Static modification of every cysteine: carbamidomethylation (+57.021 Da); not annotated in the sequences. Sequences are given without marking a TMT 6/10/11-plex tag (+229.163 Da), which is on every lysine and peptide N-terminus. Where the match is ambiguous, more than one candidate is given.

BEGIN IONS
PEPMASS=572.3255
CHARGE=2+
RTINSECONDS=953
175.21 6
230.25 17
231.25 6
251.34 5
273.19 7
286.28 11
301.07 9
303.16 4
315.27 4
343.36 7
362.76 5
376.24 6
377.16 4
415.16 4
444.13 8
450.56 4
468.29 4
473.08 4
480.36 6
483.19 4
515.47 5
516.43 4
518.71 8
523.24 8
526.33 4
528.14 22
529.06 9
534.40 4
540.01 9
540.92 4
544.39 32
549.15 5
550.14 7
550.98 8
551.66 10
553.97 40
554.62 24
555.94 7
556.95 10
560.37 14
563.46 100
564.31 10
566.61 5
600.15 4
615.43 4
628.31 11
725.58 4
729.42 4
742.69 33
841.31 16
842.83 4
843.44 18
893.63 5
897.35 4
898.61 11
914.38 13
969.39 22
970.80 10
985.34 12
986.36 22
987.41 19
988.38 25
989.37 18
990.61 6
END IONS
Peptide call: ANNVNVGAR (confidence 0.99)
Modified residues: only the fixed ones
Error: +0.5 ppm
Share of listed intensity explained: 29%
Protein match: Ribonuclease H2 subunit B (Rnaseh2b, Q80ZV0)
Order not shown by the fragments: N5-V6
Assignments: y1 = 175.21, y3 = 303.16, y6 = 615.43, y7 = 729.42, y8 = 843.44, b1 = 301.07, b2 = 415.16, b4 = 628.31, b6 = 841.31, b7 = 898.61, b8 = 969.39, a1 = 273.19, parent-H2O^2+ = 563.46

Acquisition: Species listed for the study: Homo sapiens and Mus musculus. Digestion was done with trypsin. Fragmentation = CID. Low-resolution MS/MS; allow 0.5 m/z on fragment masses.